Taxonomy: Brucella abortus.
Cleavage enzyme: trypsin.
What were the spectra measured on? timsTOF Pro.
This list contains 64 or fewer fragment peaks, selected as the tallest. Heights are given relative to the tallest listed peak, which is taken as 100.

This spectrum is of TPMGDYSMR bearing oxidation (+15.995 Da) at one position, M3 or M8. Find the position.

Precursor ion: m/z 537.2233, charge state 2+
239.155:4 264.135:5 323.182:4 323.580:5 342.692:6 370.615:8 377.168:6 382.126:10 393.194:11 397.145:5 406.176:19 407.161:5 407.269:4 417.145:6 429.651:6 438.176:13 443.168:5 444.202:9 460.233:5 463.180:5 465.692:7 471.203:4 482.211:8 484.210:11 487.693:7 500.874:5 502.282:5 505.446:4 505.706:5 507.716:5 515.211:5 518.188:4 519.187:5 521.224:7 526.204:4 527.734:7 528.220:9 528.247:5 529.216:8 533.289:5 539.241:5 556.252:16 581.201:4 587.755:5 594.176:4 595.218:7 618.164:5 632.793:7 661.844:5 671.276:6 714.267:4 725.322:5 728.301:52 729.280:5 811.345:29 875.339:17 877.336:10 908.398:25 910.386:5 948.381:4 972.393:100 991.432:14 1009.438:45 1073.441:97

When tested against y3 at 393.194, y4 at 556.252 and y6 at 728.301, the placement at M3 holds and the placement at M8 does not. The peptide is TPM[+15.9949]GDYSMR; the site is M3.

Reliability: 0.99
Assigned peaks: {"972.39": "y8", "1073.44": "precursor", "728.30": "y6", "811.35": "y7-CH4SO", "908.40": "y8-CH4SO", "406.18": "y7-CH4SO²⁺", "875.34": "y7", "556.25": "y4", "438.18": "y7²⁺", "393.19": "y3", "528.22": "precursor-H2O²⁺", "671.28": "y5", "417.15": "int. PM[+15.9949]GD", "518.19": "b5"}